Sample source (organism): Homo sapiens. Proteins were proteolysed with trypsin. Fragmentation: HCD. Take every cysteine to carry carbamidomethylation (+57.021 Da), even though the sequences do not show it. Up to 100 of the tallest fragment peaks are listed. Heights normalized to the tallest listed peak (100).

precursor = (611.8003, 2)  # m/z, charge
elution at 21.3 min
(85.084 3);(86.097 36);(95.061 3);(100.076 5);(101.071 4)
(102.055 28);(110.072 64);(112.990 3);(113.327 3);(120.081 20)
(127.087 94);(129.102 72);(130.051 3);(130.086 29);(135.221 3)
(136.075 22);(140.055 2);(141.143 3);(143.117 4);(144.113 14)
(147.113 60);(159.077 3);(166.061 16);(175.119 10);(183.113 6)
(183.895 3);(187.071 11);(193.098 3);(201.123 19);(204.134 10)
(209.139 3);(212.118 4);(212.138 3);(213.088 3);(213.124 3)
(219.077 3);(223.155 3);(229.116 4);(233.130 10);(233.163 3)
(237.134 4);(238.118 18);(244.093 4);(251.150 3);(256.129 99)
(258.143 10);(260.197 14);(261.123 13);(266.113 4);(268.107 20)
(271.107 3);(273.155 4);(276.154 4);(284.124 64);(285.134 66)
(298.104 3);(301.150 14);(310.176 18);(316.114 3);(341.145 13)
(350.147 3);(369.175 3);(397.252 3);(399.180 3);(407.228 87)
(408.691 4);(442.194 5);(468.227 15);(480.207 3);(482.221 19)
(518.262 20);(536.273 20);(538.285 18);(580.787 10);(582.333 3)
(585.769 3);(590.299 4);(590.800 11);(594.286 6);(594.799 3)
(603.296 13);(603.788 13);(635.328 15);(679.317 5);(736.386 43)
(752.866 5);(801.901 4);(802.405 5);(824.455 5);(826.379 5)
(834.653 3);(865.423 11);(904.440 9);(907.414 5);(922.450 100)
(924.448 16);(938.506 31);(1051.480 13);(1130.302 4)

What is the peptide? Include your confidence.
[Carbamyl]-KEGETVEPYK, 95%

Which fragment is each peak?
y1+: 147.113
y2+: 310.176
y3+: 407.228
y4+: 536.273
y6+: 736.386
y7+: 865.423
y8+: 922.450
b2+: 301.150
b7++: 408.691
y1-H2O+: 129.102
y1-NH3+: 130.086
y4-H2O+: 518.262
y8-H2O+: 904.440
b2-NH3+: 284.124
b3-NH3+: 341.145
a1+: 144.113
a2+: 273.155
EGE-H2O internal: 298.104
EGE internal: 316.114
imm. E: 102.055
imm. Y: 136.075

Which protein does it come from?
ATP-dependent RNA helicase A (DHX9, Q08211), residues 266 to 275.

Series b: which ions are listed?
b2 and b7.

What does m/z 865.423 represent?
m/z: 865.423 | Ion: y7+ | Description: the last 7 residues (ETVEPYK), charge 1+

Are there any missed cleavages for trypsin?
The peptide has 1, after K1.